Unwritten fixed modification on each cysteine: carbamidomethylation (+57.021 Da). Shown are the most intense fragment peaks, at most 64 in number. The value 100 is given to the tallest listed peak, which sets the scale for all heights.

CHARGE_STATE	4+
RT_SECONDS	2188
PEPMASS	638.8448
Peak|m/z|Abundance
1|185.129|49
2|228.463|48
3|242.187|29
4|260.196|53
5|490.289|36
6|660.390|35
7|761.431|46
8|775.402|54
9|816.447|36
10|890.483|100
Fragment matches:
| m/z | ion |
|---|---|
| 260.20 | y2 |
| 490.29 | y4 |
| 660.39 | y6 |
| 761.43 | y7 |
| 890.48 | y8 |
| 816.45 | y16²⁺ |
| 185.13 | b2 |
| 775.40 | b16²⁺ |
| 242.19 | y2-H2O |
What it could be:
1. ALAEHGDKVGAAEKTAIETGITELK: 0.90
Modifications: none
Formula: C110H186N30O39
Calculated monoisotopic mass: 2551.3493 Da
Explained intensity: 90%
Backbone bonds with an ion: 8 of 24
Source protein: Chaperone protein DnaK (dnaK, P20442)
Neutral mass: 2551.350 Da

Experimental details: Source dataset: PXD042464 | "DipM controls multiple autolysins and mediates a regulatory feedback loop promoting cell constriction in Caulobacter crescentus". The analysed material came from Caulobacter vibrioides. Conditions of this sample: strain: NA1000 derivative; material: cells; extract: anti-FLAG co-immunoprecipitation after formaldehyde crosslinking. Enzyme: trypsin. Spectra were recorded on Q Exactive Plus using HCD fragmentation.